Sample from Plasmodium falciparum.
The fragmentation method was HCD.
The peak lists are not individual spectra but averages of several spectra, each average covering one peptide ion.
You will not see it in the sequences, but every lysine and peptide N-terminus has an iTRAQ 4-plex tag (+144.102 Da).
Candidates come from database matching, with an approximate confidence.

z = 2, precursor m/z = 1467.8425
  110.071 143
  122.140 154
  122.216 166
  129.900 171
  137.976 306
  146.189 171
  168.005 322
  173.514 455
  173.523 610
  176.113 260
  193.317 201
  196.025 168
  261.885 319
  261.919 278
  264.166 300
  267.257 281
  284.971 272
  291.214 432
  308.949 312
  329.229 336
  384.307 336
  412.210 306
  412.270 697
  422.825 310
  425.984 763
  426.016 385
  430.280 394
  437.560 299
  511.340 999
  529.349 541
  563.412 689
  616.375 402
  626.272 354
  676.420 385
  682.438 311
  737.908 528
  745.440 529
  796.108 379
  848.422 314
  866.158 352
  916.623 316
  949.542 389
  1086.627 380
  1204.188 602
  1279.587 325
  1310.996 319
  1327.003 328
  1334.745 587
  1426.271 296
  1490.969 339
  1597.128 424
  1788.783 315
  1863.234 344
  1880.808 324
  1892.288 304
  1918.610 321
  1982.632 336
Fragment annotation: 291.214 [y1 +K]; 563.412 [y2 +K]; 1086.627 [y17(2+)]; 329.229 [b2 +AI]; 430.280 [b3 +T]; 529.349 [b4 +V]; 676.420 [b5 +F]; 412.270 [b3-H2O]; 511.340 [b4-H2O]; 745.440 [b6-H2O]; 110.071 [immonium H]
ID: AITVFSPDGHLLQVEHALEAVKK, 0.90
Modifications: only the fixed ones; Elemental formula: C126[13C]9H220N33[15N]3O36; Theoretical neutral mass: 2933.6704 Da; Matched intensity: 26%; Bond coverage: 7 of 22; Residues the ladder does not order: A1-I2, P7-V21